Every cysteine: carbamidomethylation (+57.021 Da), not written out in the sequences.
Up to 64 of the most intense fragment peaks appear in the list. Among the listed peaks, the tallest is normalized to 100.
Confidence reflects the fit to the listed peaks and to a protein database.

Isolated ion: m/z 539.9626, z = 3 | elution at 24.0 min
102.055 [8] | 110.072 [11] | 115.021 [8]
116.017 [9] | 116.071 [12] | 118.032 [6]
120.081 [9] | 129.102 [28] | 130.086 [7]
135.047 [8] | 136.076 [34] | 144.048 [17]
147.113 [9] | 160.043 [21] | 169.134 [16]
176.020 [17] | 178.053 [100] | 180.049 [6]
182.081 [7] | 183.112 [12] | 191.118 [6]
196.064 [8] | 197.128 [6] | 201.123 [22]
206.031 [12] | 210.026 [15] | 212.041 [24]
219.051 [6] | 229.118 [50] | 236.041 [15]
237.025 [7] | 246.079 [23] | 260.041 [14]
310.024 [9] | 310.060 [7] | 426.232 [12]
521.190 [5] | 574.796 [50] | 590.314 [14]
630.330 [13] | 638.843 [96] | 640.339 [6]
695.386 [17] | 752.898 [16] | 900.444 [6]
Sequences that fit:
* IDIPVTCRATSTRK - fairly confident, 90%
Mods: only the fixed ones
Molecular formula: C67H120N22O22S
Monoisotopic mass: 1616.8668 Da
Precursor mass error: -0.5 ppm
Bonds covered: 5 of 13
Organism: Macrostomum lignano
Residues the ladder does not order: V5-R13
Fragment matches: y1-H2O = 129.10, y1-NH3 = 130.09, y1 = 147.11, a2 = 201.12, b2 = 229.12, y11³⁺ = 426.23, y10²⁺ = 590.31, y11-NH3²⁺ = 630.33, y11²⁺ = 638.84, y12²⁺ = 695.39, y13²⁺ = 752.90

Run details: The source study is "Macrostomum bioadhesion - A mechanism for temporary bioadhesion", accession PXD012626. Taxonomy: Macrostomum lignano. Recorded for this sample: strain: DV1; material: adhesive footprints. The digestion used trypsin. Measured on Q Exactive (HCD).